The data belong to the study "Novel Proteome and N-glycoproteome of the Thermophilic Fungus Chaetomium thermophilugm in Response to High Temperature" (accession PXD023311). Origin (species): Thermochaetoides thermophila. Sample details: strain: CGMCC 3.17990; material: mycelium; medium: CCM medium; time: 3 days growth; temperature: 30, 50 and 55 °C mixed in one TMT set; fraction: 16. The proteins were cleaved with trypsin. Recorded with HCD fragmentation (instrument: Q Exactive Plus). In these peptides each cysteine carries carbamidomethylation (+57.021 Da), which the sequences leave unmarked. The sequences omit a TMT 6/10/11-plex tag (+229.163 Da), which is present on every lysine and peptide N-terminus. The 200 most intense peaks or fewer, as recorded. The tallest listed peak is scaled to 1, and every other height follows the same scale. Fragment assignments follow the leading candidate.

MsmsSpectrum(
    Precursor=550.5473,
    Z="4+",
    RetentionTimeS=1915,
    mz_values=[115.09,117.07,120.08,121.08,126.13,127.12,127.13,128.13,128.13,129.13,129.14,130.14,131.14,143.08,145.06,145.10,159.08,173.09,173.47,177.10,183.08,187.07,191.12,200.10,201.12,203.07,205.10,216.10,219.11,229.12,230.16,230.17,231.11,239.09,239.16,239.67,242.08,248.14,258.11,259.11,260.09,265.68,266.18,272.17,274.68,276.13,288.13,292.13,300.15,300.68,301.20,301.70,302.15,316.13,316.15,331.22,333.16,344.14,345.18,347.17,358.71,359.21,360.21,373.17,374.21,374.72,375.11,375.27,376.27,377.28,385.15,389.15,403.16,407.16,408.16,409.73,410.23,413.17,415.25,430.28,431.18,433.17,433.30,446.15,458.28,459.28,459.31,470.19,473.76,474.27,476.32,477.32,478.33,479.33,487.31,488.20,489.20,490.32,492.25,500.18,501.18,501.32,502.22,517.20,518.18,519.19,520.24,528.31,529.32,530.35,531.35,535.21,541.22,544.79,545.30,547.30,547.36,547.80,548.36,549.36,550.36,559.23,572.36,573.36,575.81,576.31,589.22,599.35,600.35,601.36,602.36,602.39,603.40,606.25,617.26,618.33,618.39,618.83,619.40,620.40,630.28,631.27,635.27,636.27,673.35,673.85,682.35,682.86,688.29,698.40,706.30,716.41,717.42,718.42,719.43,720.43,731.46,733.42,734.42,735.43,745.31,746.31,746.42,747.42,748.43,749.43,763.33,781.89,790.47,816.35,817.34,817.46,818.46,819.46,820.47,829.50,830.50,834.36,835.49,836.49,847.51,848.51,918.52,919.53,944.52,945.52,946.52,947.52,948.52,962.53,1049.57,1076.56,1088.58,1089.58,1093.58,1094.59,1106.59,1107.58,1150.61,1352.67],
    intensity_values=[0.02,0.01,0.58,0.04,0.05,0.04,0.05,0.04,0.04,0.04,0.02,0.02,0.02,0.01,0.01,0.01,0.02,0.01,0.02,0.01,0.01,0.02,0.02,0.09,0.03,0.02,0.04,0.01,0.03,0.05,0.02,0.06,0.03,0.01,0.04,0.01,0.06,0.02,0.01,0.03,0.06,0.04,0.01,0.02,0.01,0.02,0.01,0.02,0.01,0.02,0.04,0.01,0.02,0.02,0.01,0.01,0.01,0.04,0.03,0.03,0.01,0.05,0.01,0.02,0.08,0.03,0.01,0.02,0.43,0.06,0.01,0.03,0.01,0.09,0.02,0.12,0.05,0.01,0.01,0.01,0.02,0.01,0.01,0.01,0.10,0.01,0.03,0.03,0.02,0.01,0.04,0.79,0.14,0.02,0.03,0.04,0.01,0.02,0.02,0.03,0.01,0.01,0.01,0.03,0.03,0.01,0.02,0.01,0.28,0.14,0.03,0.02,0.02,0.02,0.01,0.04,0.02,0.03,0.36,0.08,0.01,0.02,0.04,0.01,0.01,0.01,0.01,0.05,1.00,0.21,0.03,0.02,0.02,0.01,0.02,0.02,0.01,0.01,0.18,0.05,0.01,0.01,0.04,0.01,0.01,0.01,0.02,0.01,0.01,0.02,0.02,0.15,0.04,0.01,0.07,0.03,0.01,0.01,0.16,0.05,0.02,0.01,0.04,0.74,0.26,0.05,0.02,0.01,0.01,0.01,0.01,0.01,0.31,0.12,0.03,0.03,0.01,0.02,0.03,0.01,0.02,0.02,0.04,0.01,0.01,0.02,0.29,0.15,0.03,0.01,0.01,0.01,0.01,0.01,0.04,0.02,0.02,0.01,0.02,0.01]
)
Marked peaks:
115.09 → internal AA-CO
117.07 → internal GS-CO
120.08 → imm(F)
121.08 → imm(F) 13C
126.13 → reporter
127.12 → reporter
127.13 → reporter
128.13 → reporter
128.13 → reporter
129.13 → reporter
129.14 → reporter
130.14 → reporter
131.14 → reporter
143.08 → internal AA
145.06 → internal GS
145.10 → internal AT-CO
159.08 → internal DA-CO
173.09 → internal AT
177.10 → internal FG-CO
187.07 → internal DA
191.12 → internal AF-CO
200.10 → internal AQ
201.12 → internal DL-CO
203.07 → internal SD
205.10 → internal FG
219.11 → internal AF
229.12 → internal DL
230.16 → y2-H2O^2
230.17 → tag ion
239.16 → y2^2
239.67 → y2^2 13C
242.08 → internal GSD-H2O
248.14 → internal QF-CO
258.11 → internal DAA
260.09 → internal GSD
265.68 → y3-H2O^2
266.18 → y3-H2O^2 13C
274.68 → y3^2
276.13 → internal QF
292.13 → internal FGS
300.15 → internal LDA
301.20 → y4-H2O^2
301.70 → y4-H2O^2 13C
316.15 → internal SDL
331.22 → a1
333.16 → internal QFG
344.14 → internal DLD
347.17 → internal FAQ
358.71 → y5-H2O^2
359.21 → b1
360.21 → b1 13C
373.17 → internal GSDL
376.27 → y1
377.28 → y1 13C
407.16 → internal FGSD
408.16 → internal FGSD 13C
415.25 → y6-H2O^2
430.28 → a2
431.18 → internal SDLD
458.28 → b2
459.28 → b2 13C
459.31 → y2-H2O
477.32 → y2
478.33 → y2 13C
479.33 → y2 13C2
501.32 → a3
529.32 → b3
530.35 → y3-H2O
531.35 → y3-H2O 13C
544.79 → y9-H2O^2
545.30 → y9-H2O^2 13C
548.36 → y3
549.36 → y3 13C
550.36 → y3 13C2
572.36 → a4
573.36 → a4 13C
600.35 → b4
601.36 → b4 13C
602.36 → b4 13C2
618.33 → y10-H2O^2
618.83 → y10-H2O^2 13C
619.40 → y4
620.40 → y4 13C
682.35 → y11-H2O^2
682.86 → y11-H2O^2 13C
716.41 → y5-H2O
717.42 → y5-H2O 13C
718.42 → y5-H2O 13C2
719.43 → a5
720.43 → a5 13C
734.42 → y5
735.43 → y5 13C
747.42 → b5
748.43 → b5 13C
749.43 → b5 13C2
790.47 → a6
818.46 → b6
819.46 → b6 13C
820.47 → b6 13C2
829.50 → y6-H2O
830.50 → y6-H2O 13C
847.51 → y6
848.51 → y6 13C
918.52 → a7
919.53 → a7 13C
944.52 → y7-H2O
946.52 → b7
947.52 → b7 13C
948.52 → b7 13C2
962.53 → y7
1049.57 → y8
1076.56 → b8-NH3
1088.58 → y9-H2O
1089.58 → y9-H2O 13C
1093.58 → b8
1094.59 → b8 13C
1106.59 → y9
1107.58 → y9 13C
1150.61 → b9
1352.67 → b11
Sequence: EVAAFAQFGSDLDAATK
Chance of being right: 99%
Molecular formula: C93[13C]8H157N21[15N]2O31
Calculated monoisotopic mass: 2198.1625 Da
Error: -1.1 ppm
Explained intensity: 84%
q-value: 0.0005
From protein: ATP synthase subunit alpha (CTHT_0073120, G0SHR7)
Protein positions: 440-456
Organism: Chaetomium thermophilum
Precursor neutral mass: 2198.160 Da
Stretches of unproven order: none